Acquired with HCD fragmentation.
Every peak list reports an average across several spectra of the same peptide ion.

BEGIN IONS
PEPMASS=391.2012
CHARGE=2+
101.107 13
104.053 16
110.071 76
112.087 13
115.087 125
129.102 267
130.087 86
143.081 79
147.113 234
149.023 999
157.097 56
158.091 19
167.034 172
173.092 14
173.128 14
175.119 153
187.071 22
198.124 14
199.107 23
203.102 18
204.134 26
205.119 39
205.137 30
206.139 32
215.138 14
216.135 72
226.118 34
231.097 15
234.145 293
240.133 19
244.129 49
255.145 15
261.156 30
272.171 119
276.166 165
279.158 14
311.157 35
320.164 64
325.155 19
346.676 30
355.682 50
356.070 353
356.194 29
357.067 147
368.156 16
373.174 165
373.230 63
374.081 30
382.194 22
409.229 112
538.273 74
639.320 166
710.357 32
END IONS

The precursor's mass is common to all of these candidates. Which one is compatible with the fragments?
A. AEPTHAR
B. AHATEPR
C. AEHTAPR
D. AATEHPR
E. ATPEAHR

D; AATEHPR.

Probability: 99%
Identified fragments: immonium H at 110.071, immonium R-NH3 at 112.087, a2 at 115.087, b2 at 143.081, y1-NH3 at 158.091, y1 at 175.119, a3 at 216.135, b3-H2O at 226.118, b3 at 244.129, y2-NH3 at 255.145, y2 at 272.171, y5-H2O++ at 311.157, y5++ at 320.164, y6-H2O++ at 346.676, y6++ at 355.682, TEH internal at 368.156, b4 at 373.174, precursor-H2O++ at 382.194, y3 at 409.229, y4 at 538.273, y5 at 639.320, y6 at 710.357